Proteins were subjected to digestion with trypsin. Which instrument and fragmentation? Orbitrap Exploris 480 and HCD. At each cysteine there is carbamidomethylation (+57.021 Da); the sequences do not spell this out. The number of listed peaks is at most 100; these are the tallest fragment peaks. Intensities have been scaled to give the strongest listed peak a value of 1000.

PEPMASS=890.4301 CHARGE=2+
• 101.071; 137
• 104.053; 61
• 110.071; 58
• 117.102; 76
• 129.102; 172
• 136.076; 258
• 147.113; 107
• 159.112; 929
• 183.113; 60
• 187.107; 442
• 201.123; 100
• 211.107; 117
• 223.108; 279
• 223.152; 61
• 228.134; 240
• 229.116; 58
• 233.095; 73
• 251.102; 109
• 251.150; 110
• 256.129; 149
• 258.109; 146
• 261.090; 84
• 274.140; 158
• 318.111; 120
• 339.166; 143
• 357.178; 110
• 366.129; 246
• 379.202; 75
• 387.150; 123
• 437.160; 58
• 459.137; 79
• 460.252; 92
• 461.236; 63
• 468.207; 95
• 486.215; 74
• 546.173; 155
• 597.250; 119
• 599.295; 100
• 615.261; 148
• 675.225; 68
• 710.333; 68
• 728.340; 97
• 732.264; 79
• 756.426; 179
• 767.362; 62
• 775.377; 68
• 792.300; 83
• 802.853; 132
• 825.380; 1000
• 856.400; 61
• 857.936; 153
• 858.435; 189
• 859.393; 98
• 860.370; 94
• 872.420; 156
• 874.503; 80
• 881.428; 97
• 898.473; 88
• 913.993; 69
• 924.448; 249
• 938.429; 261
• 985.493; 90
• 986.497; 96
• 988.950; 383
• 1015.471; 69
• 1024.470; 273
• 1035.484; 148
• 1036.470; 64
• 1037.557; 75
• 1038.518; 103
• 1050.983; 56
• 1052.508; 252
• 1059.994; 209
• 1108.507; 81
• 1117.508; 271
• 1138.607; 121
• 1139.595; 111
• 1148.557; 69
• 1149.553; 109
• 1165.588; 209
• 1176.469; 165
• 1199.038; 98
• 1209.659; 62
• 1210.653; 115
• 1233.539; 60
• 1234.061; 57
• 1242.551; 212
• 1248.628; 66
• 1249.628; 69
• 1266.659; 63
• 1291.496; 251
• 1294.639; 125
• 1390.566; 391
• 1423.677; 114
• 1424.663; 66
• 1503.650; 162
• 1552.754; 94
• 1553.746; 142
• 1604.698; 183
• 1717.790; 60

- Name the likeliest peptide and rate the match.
  EVQEEIQVPEGYTMK, probability 99%

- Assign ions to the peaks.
  101.07	immonium Q
104.05	immonium M
129.10	y1-18
136.08	immonium Y
147.11	y1
201.12	a2
211.11	b2-18
229.12	b2
339.17	b3-18
357.18	b3
379.20	y3
387.15	internal-QEE
468.21	b4-18
486.22	b4
597.25	b5-18
599.30	y5
615.26	b5
710.33	b6-18
728.34	b6
767.36	y13-18^2
825.38	y7
856.40	b7
881.43	parent-18^2
924.45	y8
938.43	b8-17
1035.48	b9-17
1052.51	b9
1148.56	y10-17
1165.59	y10
1294.64	y11
1423.68	y12

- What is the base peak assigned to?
  m/z 825.380 represents y7, namely the last 7 residues (PEGYTMK), charge 1+.